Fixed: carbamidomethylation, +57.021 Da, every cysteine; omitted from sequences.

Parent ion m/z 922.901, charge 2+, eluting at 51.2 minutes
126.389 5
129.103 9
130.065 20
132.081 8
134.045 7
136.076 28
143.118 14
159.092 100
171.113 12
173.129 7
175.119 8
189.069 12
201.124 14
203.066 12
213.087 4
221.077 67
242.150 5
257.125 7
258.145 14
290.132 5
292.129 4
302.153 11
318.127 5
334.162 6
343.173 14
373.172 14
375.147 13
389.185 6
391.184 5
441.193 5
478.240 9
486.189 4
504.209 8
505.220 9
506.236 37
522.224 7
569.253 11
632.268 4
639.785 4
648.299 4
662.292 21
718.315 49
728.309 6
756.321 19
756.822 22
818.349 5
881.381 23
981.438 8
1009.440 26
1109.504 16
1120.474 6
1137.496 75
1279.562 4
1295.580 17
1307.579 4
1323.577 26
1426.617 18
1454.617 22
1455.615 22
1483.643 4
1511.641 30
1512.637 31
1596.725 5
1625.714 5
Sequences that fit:
#1 RGEYPDYQQWMGLSD	high
Modified residues: none
Formula: C81H113N21O27S
Monoisotopic mass: 1843.7835 Da
Share of listed intensity explained: 91%
Backbone bonds with an ion: 11 of 14
Peptide ends: one end was not made by the enzyme
Residues whose order the peaks leave open: R1-E3, P5-D6
What each peak is: {"y1 +D": 134.045, "y2 +S": 221.077, "y3 +L": 334.162, "y4 +G": 391.184, "y5 +M": 522.224, "b3 +RGE": 343.173, "b4 +Y": 506.236, "b6 +PD": 718.315, "b7 +Y": 881.381, "b7++": 441.193, "b8 +Q": 1009.440, "b8++": 505.220, "b9 +Q": 1137.496, "b9++": 569.253, "b10 +W": 1323.577, "b10++": 662.292, "b11 +M": 1454.617, "b12 +G": 1511.641, "b12++": 756.321, "y2-H2O": 203.066, "y4-H2O": 373.172, "y5-H2O": 504.209, "y7-H2O": 818.349, "b9-NH3": 1120.474, "a4": 478.240, "a8": 981.438, "a9": 1109.504, "a10": 1295.580, "a11": 1426.617, "a12": 1483.643, "int(GL-CO)": 143.118, "int(GL)": 171.113, "int(LS-CO)": 173.129, "int(MG)": 189.069, "int(LS)": 201.124, "int(PD)": 213.087, "int(QQ)": 257.125, "int(GLS)": 258.145, "int(WM-CO)": 290.132, "int(YQ)": 292.129, "int(MGL)": 302.153, "int(WM)": 318.127, "int(WMG)": 375.147, "int(MGLS)": 389.185, "int(PDYQQ)": 632.268, "imm Y": 136.076, "imm W": 159.092, "b12++ 13C": 756.822, "b11 13C": 1455.615, "b12 13C": 1512.637}

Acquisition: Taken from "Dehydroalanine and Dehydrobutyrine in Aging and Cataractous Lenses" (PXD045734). The sample originates from Homo sapiens. Sample details: material: lens fiber cells; extract: urea-insoluble fraction; lens region: inner nucleus. The peptides come from proteins digested with trypsin. Precursors were fragmented using HCD; instrument: Q Exactive.